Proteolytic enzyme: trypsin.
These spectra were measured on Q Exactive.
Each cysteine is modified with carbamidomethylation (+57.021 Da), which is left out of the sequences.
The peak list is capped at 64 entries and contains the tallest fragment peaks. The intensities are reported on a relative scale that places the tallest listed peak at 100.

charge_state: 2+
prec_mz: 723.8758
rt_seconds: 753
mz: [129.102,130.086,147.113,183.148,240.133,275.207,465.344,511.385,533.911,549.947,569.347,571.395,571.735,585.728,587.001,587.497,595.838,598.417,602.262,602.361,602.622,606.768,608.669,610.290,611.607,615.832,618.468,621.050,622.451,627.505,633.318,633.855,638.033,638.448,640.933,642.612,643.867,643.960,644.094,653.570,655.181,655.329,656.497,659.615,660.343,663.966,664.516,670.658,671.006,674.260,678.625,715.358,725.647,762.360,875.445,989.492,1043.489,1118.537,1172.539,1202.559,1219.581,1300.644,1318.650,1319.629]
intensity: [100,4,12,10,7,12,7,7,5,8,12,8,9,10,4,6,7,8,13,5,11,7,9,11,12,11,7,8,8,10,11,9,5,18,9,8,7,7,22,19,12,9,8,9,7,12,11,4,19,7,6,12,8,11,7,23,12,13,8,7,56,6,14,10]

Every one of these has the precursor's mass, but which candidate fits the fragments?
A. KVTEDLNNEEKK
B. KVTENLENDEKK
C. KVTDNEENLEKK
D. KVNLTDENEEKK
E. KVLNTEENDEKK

Candidate B: KVTENLENDEKK. The number of matched b and y ions is 10 for A, 13 for B, 9 for C, 8 for D and 10 for E.

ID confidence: confident, 99%
Fragment annotation:
129.10: y1-H2O
1219.58: y10
989.49: y8
1318.65: y11
1118.54: y9
1043.49: b9
715.36: p-NH3^2
275.21: y2
147.11: y1
610.29: y10^2
633.32: y5
762.36: y6
1172.54: b10
875.45: y7
1202.56: y10-NH3
1300.64: b11
130.09: y1-NH3